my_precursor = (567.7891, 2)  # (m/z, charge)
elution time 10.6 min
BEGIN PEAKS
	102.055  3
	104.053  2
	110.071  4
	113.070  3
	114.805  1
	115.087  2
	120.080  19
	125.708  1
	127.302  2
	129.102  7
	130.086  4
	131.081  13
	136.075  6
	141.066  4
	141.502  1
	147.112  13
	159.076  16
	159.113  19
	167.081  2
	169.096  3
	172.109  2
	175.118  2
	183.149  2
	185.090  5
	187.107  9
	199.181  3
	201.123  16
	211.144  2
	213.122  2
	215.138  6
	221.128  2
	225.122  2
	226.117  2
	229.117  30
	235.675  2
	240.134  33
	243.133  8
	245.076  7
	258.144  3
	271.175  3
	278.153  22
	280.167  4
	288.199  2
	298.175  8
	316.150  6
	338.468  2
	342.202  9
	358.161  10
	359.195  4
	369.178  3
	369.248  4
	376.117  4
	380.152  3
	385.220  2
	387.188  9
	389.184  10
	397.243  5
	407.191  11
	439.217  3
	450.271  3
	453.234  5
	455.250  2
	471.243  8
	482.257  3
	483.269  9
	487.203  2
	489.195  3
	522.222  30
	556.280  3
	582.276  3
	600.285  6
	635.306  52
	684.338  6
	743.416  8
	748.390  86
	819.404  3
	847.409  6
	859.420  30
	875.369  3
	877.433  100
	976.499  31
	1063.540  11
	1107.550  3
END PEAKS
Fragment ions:
147.112: y1
278.153: y2
407.191: y3
522.222: y4
635.306: y5
748.390: y6
877.433: y7
439.217: y7 2+
976.499: y8
1063.540: y9
159.076: b2
258.144: b3
387.188: b4
129.102: y1-H2O
130.086: y1-NH3
389.184: y3-H2O
859.420: y7-H2O
141.066: b2-H2O
240.134: b3-H2O
369.178: b4-H2O
482.257: b5-H2O
131.081: a2
159.113: int(SV-CO)
169.096: int(SV-H2O)
187.107: int(SV)
201.123: int(VE-CO)
215.138: int(EL-CO)
225.122: int(EL-H2O)
229.117: int(VE)
243.133: int(EL)
245.076: int(DE)
316.150: int(SVE)
342.202: int(VEL)
358.161: int(LDE)
376.117: int(DEM)
471.243: int(ELLD)
102.055: imm. E
104.053: imm. M
Sequence: ASVELLDEMK
Match probability: 99%
Modified residues: none; Formula: C48H83N11O18S; Precursor error: -0.2 ppm; Backbone bonds with an ion: 9 of 9; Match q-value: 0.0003; Order not shown by the fragments: none

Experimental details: Sample details: material: cells. The protease here was trypsin. MS/MS acquired on Orbitrap Fusion Lumos.